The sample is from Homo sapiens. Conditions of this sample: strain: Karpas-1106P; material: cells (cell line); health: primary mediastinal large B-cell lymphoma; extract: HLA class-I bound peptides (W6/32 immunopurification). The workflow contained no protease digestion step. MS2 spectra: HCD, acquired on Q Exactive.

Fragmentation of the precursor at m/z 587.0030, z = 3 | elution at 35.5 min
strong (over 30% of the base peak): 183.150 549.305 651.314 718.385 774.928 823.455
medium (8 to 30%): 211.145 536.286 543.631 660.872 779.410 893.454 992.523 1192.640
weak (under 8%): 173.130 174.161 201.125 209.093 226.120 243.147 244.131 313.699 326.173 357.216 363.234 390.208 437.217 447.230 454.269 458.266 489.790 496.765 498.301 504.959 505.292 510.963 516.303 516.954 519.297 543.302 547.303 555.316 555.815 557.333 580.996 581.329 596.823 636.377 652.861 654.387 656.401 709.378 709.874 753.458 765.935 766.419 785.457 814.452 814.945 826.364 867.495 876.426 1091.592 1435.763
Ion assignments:
- 173.130: internal TV-CO
- 183.150: a2
- 201.125: internal TV
- 211.145: b2
- 243.147: internal NK
- 244.131: internal DK
- 326.173: internal PLD
- 357.216: internal LDK
- 390.208: y6 2+
- 437.217: y3
- 447.230: y7 2+
- 454.269: internal PLDK
- 458.266: internal LDKT
- 496.765: y8 2+
- 516.954: y13 3+
- 536.286: y4
- 549.305: y14 3+
- 555.316: internal PLDKT
- 580.996: p-H2O 3+
- 581.329: p-NH3 3+
- 596.823: y10 2+
- 651.314: y5
- 654.387: internal PLDKTV
- 660.872: y11 2+
- 709.378: y12-H2O 2+
- 709.874: y12-NH3 2+
- 718.385: y12 2+
- 766.419: y13-NH3 2+
- 774.928: y13 2+
- 779.410: y6
- 814.452: y14-H2O 2+
- 814.945: y14-NH3 2+
- 823.455: y14 2+
- 876.426: y7-NH3
- 893.454: y7
- 992.523: y8
- 1091.592: y9
- 1192.640: y10
- 1435.763: y12
Sequences that fit: {"IPLDKTVVNKDVFRD": "firm"}
Elemental formula: C79H131N21O24 | Mass error: +11.1 ppm | Explained intensity: 85% | Cleavages seen: 12 of 14 | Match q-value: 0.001 | Protein: Large ribosomal subunit protein eL27 (RPL27, P61353) | Protein positions: 89-103 | Taxon: Homo sapiens | Neutral mass: 1757.987 Da